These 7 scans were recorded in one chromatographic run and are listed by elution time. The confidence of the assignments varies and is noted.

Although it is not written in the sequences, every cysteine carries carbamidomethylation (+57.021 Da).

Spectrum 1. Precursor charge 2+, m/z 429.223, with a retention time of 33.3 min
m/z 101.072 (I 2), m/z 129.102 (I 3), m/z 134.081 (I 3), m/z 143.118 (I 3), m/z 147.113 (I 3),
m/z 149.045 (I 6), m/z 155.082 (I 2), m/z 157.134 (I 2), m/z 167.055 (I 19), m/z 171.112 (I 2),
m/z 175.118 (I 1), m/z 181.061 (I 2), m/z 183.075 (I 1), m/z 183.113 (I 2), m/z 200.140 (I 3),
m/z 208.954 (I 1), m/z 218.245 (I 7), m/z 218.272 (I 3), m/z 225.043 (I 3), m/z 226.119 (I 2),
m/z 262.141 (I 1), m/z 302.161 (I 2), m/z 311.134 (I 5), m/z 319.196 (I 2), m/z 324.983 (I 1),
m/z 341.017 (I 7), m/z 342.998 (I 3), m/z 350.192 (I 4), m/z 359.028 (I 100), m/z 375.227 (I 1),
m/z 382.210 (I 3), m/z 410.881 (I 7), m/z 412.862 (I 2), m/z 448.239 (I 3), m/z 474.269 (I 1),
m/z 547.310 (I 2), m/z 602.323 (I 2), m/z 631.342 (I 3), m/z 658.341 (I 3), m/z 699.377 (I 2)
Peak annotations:
147.113	y(1) +K
319.196	y(3) +AT
448.239	y(4) +E
547.310	y(5) +V
183.075	b(2) +(pyro)-QA
311.134	b(3) +Q
129.102	y(1)-H2O
658.341	y(6)-NH3
155.082	a(2)
101.072	immonium Q
Candidate peptides: {"(pyro)-QAQVEATK": 0.90}

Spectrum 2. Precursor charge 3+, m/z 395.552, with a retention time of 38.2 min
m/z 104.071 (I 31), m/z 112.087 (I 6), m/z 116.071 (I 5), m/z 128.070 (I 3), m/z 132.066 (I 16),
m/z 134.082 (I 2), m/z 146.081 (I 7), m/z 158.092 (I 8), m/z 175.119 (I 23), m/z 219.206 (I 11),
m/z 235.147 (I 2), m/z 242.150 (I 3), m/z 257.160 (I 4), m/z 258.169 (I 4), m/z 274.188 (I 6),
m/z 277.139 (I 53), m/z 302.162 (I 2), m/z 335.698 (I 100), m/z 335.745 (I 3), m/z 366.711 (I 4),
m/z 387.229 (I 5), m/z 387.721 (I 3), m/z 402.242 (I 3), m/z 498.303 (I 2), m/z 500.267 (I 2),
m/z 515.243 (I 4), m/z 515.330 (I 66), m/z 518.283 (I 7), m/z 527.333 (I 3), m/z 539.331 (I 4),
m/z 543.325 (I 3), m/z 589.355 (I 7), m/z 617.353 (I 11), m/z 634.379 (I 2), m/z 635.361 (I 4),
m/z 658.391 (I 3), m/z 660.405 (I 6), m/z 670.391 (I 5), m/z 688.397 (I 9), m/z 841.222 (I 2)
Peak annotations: none made
Candidate peptides: no reliable match

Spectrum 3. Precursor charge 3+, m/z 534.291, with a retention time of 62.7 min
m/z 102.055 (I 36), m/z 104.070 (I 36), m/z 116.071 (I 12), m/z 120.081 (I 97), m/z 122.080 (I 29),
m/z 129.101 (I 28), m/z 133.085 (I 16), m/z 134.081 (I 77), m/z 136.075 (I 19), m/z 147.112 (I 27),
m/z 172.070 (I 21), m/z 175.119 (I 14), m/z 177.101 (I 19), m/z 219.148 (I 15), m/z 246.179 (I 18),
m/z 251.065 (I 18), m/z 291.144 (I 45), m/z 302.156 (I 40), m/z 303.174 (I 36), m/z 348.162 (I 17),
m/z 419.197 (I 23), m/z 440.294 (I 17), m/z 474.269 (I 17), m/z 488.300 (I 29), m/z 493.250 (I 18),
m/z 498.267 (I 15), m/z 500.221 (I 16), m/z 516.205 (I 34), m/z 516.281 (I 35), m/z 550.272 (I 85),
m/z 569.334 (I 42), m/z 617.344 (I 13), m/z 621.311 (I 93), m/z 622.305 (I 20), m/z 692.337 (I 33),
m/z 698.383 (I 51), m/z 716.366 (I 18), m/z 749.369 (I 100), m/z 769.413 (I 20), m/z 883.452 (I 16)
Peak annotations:
147.112	y(1) +K
246.179	y(2) +V
488.300	y(4) +LE
617.344	y(5) +E
440.294	b(4)
569.334	b(5) +E
698.383	b(6) +E
769.413	b(7) +A
883.452	b(8) +N
129.101	y(1)-H2O
102.055	immonium E
Candidate peptides: {"VRALEEANTELEVK": 0.99}

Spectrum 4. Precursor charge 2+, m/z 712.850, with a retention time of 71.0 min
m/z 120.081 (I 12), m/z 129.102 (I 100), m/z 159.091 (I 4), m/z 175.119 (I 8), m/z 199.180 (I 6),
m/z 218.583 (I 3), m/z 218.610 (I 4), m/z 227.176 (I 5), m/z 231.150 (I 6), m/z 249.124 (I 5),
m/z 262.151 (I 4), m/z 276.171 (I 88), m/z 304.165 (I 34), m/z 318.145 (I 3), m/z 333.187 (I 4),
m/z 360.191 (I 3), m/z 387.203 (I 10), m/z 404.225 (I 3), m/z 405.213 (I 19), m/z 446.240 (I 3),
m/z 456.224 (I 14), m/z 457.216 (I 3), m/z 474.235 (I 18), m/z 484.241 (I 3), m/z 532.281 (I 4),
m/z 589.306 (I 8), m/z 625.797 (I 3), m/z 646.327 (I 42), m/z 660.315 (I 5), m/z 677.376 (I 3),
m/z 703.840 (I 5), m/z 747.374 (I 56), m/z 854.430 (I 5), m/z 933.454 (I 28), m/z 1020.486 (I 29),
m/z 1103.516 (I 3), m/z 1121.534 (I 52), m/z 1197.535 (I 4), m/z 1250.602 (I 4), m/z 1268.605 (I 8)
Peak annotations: none made
Candidate peptides: no peptide assigned

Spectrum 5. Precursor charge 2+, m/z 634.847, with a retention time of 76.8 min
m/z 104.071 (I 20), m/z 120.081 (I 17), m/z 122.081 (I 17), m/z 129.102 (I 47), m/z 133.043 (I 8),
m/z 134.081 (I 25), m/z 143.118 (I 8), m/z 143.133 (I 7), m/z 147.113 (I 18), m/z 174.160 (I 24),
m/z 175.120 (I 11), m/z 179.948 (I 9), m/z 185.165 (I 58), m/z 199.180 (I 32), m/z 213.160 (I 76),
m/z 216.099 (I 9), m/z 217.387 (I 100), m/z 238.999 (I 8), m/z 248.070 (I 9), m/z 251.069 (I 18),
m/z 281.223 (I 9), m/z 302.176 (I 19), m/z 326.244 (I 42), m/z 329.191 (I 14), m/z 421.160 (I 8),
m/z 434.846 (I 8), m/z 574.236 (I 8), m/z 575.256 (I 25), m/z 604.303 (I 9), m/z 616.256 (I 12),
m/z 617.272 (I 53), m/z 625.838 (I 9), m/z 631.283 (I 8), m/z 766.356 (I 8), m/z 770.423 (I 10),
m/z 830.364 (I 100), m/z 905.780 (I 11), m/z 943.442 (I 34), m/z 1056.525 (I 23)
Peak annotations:
175.120	y(1) +R
329.191	y(3) +GP
830.364	y(8)
943.442	y(9) +L
1056.525	y(10) +L
213.160	b(2) +LV
326.244	b(3) +L
185.165	a(2)
625.838	parent-H2O^2+
Candidate peptides: {"LVLLGGEEEGPR": 0.80}

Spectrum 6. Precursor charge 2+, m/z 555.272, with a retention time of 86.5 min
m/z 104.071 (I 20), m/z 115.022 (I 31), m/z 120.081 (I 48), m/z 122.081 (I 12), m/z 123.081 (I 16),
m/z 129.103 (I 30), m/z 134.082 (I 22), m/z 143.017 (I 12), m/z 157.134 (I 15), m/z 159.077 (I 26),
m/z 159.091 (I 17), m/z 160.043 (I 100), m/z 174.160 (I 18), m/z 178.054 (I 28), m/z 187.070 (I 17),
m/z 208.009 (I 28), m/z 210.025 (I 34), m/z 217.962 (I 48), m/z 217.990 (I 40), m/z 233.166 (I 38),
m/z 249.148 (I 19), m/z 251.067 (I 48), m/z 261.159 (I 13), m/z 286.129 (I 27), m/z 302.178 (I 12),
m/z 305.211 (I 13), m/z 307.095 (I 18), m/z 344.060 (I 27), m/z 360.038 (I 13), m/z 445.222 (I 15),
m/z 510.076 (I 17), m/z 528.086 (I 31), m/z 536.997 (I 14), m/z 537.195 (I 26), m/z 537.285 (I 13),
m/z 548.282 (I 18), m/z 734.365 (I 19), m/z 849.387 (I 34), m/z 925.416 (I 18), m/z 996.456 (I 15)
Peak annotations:
548.282	y(5)
734.365	y(6) +W
849.387	y(7) +D
996.456	y(8) +F
261.159	b(2) +LF
233.166	a(2)
120.081	immonium F
159.091	immonium W
Candidate peptides: {"LFDWANTSR": 0.80}

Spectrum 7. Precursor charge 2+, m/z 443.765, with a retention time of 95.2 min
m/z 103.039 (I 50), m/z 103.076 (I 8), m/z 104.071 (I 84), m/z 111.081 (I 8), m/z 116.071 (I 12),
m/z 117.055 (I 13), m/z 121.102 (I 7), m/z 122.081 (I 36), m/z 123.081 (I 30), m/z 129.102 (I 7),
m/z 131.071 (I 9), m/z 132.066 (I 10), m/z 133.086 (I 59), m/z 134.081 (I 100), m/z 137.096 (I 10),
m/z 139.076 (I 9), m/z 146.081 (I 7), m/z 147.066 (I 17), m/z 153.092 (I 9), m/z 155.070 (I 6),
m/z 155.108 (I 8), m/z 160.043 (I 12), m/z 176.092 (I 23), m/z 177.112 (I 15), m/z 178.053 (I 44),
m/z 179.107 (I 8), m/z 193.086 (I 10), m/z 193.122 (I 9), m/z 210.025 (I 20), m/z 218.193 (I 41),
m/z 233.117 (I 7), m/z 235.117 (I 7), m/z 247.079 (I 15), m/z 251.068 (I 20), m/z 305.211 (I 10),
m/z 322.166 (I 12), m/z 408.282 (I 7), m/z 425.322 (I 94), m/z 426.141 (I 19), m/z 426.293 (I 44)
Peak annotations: none made
Candidate peptides: no peptide assigned

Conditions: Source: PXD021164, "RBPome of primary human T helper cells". Source species: Homo sapiens. Recorded for this sample: material: CD4+ T helper cells (TH0 culture); treatment: no UV crosslinking; extract: oligo-dT RNA interactome capture eluate, RNase treated. Digestion: trypsin. Spectra were recorded on Q Exactive HF using HCD fragmentation.